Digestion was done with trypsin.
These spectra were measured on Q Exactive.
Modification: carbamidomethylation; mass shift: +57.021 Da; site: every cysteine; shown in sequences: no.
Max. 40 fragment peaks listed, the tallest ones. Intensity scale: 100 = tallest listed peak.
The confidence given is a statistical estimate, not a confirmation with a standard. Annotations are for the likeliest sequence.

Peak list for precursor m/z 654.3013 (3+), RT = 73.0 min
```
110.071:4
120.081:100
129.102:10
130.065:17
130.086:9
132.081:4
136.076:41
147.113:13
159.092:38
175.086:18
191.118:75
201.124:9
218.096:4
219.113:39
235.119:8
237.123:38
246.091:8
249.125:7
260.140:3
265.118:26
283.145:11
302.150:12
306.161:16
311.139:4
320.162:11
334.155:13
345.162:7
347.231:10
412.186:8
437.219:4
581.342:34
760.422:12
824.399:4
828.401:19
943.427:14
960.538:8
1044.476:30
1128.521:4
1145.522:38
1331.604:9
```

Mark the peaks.
110.071 is imm. H; 120.081 is imm. F; 129.102 is y1-H2O; 130.086 is y1-NH3; 136.076 is imm. Y; 147.113 is y1; 159.092 is imm. W; 191.118 is a2; 201.124 is internal TV; 219.113 is b2; 235.119 is internal PH; 237.123 is internal TY-CO; 249.125 is internal FT; 265.118 is internal TY; 283.145 is internal YF-CO; 302.150 is b3-H2O; 306.161 is internal FW-CO; 311.139 is internal YF; 320.162 is b3; 334.155 is internal FW; 347.231 is y3; 412.186 is internal FTY; 581.342 is y5; 828.401 is y7; 943.427 is y8; 1044.476 is y9; 1128.521 is y10-NH3; 1145.522 is y10; 1331.604 is y11

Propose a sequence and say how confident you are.
AFTYFWTTDSCPHTVK (confident, 99%)